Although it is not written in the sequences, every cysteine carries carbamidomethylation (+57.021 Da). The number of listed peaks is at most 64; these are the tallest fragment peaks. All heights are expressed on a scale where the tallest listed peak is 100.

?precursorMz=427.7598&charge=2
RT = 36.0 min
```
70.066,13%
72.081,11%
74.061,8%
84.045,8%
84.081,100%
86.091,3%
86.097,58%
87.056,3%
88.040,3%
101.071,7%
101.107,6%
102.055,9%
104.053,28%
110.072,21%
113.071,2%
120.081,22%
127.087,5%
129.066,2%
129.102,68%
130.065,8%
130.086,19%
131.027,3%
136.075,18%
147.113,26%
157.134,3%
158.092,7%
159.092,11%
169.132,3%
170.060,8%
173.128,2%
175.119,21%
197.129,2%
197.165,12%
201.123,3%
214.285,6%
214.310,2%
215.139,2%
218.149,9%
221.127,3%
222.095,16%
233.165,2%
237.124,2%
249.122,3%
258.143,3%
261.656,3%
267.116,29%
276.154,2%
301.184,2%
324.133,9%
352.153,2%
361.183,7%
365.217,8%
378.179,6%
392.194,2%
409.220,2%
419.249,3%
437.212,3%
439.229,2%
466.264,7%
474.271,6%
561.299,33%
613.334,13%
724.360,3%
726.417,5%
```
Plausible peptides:
1. KIFTFAK (very high)
Modified residues: none
Theoretical neutral mass: 853.5062 Da
Error: -1.3 ppm
Matched intensity: 50%
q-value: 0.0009
Precursor neutral mass: 853.505 Da
Peak labels:
```
70.066,13% <unassigned>
72.081,11% <unassigned>
74.061,8% <T immonium>
84.045,8% <unassigned>
84.081,100% <K-NH3 immonium>
86.091,3% <unassigned>
86.097,58% <L/I immonium>
87.056,3% <unassigned>
88.040,3% <unassigned>
101.071,7% <unassigned>
101.107,6% <a1>
102.055,9% <unassigned>
104.053,28% <unassigned>
110.072,21% <unassigned>
113.071,2% <unassigned>
120.081,22% <F immonium>
127.087,5% <unassigned>
129.066,2% <unassigned>
129.102,68% <y1-H2O>
130.065,8% <unassigned>
130.086,19% <y1-NH3>
131.027,3% <unassigned>
136.075,18% <unassigned>
147.113,26% <y1>
157.134,3% <unassigned>
158.092,7% <unassigned>
159.092,11% <unassigned>
169.132,3% <unassigned>
170.060,8% <unassigned>
173.128,2% <unassigned>
175.119,21% <unassigned>
197.129,2% <unassigned>
197.165,12% <unassigned>
201.123,3% <y2-NH3>
214.285,6% <unassigned>
214.310,2% <unassigned>
215.139,2% <unassigned>
218.149,9% <y2>
221.127,3% <unassigned>
222.095,16% <unassigned>
233.165,2% <unassigned>
237.124,2% <unassigned>
249.122,3% <unassigned>
258.143,3% <unassigned>
261.656,3% <unassigned>
267.116,29% <unassigned>
276.154,2% <unassigned>
301.184,2% <unassigned>
324.133,9% <unassigned>
352.153,2% <unassigned>
361.183,7% <unassigned>
365.217,8% <y3>
378.179,6% <unassigned>
392.194,2% <unassigned>
409.220,2% <unassigned>
419.249,3% <precursor-NH3 2+>
437.212,3% <unassigned>
439.229,2% <unassigned>
466.264,7% <y4>
474.271,6% <unassigned>
561.299,33% <unassigned>
613.334,13% <y5>
724.360,3% <unassigned>
726.417,5% <y6>
```

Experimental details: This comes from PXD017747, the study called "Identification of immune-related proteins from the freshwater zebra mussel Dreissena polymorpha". The sample was obtained from Dreissena polymorpha. The proteins had been digested by trypsin. Source instrument: Q Exactive HF.